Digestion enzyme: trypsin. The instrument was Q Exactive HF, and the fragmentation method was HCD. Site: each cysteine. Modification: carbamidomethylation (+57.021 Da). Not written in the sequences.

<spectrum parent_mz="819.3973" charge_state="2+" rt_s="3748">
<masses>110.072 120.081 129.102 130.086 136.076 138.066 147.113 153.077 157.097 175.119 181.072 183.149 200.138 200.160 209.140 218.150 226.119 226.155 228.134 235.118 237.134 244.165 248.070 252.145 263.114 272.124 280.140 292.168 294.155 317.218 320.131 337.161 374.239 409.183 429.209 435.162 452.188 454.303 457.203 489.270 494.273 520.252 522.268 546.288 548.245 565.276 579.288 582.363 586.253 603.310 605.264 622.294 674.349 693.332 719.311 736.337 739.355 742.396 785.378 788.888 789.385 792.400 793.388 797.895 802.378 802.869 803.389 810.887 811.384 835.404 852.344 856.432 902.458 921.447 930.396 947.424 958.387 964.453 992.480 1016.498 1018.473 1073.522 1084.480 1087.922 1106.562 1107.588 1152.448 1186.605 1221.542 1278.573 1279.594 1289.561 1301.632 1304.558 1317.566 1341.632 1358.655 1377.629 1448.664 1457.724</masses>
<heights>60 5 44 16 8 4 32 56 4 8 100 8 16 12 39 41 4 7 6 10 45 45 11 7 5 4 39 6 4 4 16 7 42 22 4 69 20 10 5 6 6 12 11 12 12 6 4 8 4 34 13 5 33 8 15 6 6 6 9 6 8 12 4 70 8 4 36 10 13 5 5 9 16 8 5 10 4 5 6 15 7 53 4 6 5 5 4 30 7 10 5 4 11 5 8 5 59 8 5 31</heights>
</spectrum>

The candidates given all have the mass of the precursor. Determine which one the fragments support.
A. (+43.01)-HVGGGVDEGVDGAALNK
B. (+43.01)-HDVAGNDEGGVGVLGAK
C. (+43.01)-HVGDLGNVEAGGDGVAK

C, (+43.01)-HVGDLGNVEAGGDGVAK.

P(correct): 90%
Fragment annotation: 181.072 [b1]; 110.072 [H immonium]; 1358.655 [y15]; 153.077 [a1]; 1073.522 [y12]; 129.102 [y1-H2O]; 374.239 [y4]; 218.150 [y2]; 280.140 [b2]; 803.389 [y9]; 603.310 [y7]; 674.349 [y8]; 147.113 [y1]; 1457.724 [y16]; 1186.605 [y13]; 452.188 [b4]; 130.086 [y1-NH3]; 200.138 [y2-H2O]; 902.458 [y10]; 1016.498 [y11]; 719.311 [b7-NH3]; 811.384 [precursor-NH3++ isotope]; 546.288 [y6]; 1301.632 [y14]; 810.887 [precursor-NH3++]; 947.424 [b9-NH3]; 785.378 [y9-H2O]; 337.161 [b3]; 252.145 [a2]; 736.337 [b7]; 565.276 [b5]; 489.270 [y5]; 228.134 [int. GVA]; 964.453 [b9]; 1341.632 [y15-NH3]; 1304.558 [b14-NH3]; 835.404 [b8]; 622.294 [b6]; 157.097 [int. VG]; 272.124 [int. VGD]; 317.218 [y3]